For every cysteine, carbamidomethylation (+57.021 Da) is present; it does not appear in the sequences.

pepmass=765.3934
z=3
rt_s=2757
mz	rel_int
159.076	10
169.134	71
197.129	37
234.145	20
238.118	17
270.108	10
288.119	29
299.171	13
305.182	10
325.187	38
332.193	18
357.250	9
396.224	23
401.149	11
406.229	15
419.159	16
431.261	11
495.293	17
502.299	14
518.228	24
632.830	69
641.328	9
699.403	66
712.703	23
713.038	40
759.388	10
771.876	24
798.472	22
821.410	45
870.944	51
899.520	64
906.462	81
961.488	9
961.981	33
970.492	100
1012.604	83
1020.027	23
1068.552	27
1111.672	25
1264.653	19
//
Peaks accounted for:
y2: 234.145
y3: 305.182
y4: 406.229
y11: 1264.653
y11++: 632.830
y13++: 771.876
y14++: 821.410
y15++: 870.944
y16++: 906.462
y17++: 970.492
y18++: 1020.027
y19++: 1068.552
y19+++: 712.703
b2: 159.076
y17-H2O++: 961.488
y17-NH3++: 961.981
b3-H2O: 238.118
parent-H2O+++: 759.388
int PV-CO: 169.134
int PV: 197.129
int VQA: 299.171
int PVQ: 325.187
int PVQA: 396.224
int PVQAV: 495.293
y19+++ iso1: 713.038
Peptide call: GTPVQAVVYDPTRDELFTASK
Probability: 99%
Mods: none; Intensity explained: 67%; Bond coverage: 11 of 20; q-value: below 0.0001; Protein match: Inositol-1-monophosphatase (suhB, Q0KCB6); Protein's organism: Cupriavidus necator; Order not shown by the fragments: G1-T2, Y9-D10, P11-F17, S20-K21

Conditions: Sample source (organism): Cupriavidus necator H16. Conditions of this sample: strain: H16 (DSM 428); genome: GCA_000009285.2; material: whole cells; setting: chemostat steady state; medium: minimal medium, ammonium limitation (fructose carbon source); dilution rate: 0.20 per hour. Protease used: trypsin. Data were collected with HCD fragmentation on Q Exactive HF.